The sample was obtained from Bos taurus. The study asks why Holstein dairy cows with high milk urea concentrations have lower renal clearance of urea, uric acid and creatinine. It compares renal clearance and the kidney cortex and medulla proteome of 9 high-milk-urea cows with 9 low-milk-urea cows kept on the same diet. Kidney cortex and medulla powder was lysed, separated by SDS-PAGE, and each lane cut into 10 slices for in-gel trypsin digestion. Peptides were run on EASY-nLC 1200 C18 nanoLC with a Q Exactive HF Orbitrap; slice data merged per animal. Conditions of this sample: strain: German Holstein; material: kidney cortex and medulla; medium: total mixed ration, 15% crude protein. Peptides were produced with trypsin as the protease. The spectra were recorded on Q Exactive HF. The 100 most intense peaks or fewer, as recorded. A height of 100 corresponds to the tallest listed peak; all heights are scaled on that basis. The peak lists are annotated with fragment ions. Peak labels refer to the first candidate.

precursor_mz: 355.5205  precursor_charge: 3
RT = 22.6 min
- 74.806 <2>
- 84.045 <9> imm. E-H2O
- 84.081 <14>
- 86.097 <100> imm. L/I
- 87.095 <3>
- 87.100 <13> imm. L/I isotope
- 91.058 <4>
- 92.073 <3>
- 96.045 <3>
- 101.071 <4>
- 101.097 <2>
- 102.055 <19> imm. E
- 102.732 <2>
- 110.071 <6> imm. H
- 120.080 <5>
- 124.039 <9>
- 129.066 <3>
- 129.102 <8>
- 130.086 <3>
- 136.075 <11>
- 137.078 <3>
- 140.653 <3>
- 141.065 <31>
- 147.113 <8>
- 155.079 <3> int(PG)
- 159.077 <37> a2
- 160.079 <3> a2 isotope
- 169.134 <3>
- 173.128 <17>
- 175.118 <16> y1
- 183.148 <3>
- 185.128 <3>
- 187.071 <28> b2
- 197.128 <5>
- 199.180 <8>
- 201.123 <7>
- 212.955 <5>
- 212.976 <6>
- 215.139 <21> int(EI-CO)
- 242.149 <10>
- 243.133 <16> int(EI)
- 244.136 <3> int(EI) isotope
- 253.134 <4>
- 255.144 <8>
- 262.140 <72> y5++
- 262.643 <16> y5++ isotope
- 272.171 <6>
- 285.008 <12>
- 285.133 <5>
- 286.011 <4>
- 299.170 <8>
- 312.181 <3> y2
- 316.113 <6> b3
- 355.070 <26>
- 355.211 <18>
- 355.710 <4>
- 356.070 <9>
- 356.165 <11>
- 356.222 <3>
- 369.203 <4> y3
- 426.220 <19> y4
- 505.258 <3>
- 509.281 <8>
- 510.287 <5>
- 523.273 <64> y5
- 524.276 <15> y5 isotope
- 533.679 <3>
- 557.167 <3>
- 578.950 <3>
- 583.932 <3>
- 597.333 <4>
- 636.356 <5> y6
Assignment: GEEIIPGGHR
Estimated confidence: high
Lower-ranked matches: none close
Mods: none
Matched intensity: 59%
Bonds covered: 8 of 9
Neutral mass: 1063.540 Da